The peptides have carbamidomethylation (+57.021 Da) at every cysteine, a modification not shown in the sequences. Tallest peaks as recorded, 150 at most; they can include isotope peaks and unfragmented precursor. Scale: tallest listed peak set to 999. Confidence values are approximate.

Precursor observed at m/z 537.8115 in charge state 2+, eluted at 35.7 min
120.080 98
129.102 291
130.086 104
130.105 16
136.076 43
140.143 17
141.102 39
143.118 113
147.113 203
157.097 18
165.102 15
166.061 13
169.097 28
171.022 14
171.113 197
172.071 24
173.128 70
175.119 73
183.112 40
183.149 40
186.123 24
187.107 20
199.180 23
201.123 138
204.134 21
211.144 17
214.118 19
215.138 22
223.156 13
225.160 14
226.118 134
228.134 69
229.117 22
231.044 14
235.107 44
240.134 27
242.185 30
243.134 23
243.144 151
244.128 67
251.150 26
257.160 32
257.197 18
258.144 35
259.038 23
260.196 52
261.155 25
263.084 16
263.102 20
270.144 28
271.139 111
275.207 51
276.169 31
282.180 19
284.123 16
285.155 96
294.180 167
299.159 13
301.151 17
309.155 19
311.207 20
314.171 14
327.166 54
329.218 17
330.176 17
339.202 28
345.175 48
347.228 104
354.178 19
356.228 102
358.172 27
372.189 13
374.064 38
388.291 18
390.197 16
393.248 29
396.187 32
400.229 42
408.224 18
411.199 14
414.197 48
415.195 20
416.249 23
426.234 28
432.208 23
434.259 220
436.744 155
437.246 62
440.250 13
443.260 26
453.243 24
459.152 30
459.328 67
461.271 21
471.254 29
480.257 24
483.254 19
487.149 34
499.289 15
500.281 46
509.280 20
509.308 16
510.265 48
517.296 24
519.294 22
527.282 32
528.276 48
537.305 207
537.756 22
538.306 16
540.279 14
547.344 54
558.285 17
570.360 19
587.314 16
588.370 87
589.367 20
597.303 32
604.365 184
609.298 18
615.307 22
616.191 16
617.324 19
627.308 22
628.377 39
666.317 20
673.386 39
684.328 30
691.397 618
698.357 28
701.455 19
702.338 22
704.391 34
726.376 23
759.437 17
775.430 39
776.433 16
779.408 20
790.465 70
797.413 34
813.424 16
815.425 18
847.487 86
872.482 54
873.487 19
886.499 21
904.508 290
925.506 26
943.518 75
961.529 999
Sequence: IGGGVSGLSSIK 99%
Precursor error: +0.3 ppm
Matched intensity: 60%
From protein: Flavin-containing monooxygenase 5 (FMO5, P49326)
Protein positions: 9-20
Protein's organism: Homo sapiens
Stretches of unproven order: none
Peak assignments: 147.113 is y1 +K, 260.196 is y2 +I, 347.228 is y3 +S, 434.259 is y4 +S, 547.344 is y5 +L, 604.365 is y6 +G, 691.397 is y7 +S, 790.465 is y8 +V, 847.487 is y9 +G, 904.508 is y10 +G, 961.529 is y11 +G, 171.113 is b2 +IG, 228.134 is b3 +G, 285.155 is b4 +G, 471.254 is b6 +VS, 528.276 is b7 +G, 815.425 is b10 +LSS, 129.102 is y1-H2O, 130.086 is y1-NH3, 242.185 is y2-H2O, 329.218 is y3-H2O, 416.249 is y4-H2O, 673.386 is y7-H2O, 886.499 is y10-H2O, 943.518 is y11-H2O, 453.243 is b6-H2O, 510.265 is b7-H2O, 797.413 is b10-H2O, 143.118 is a2, 257.160 is a4, 443.260 is a6, 500.281 is a7, 157.097 is int(GV), 169.097 is int(VS-H2O), 172.071 is int(GGG), 173.128 is int(LS-CO), 183.112 is int(LS-H2O), 187.107 is int(VS), 201.123 is int(LS), 214.118 is int(GGV), 226.118 is int(GVS-H2O), 240.134 is int(SGL-H2O), 244.128 is int(GVS), 258.144 is int(SGL), 271.139 is int(GGGV), 301.151 is int(GGVS), 345.175 is int(SGLS), 130.105 is y1-H2O isotope

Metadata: The sample derives from Homo sapiens. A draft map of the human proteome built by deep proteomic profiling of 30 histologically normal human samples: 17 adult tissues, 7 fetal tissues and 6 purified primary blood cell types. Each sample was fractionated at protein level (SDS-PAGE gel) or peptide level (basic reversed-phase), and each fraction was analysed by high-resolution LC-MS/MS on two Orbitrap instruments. Sample conditions: clinical group: histologically normal; time: fetal; material: liver; extract: basic reversed-phase peptide fractionation; method: basic reversed-phase fractionation, LTQ Orbitrap Elite; fraction: 15. The experiment used HCD for fragmentation.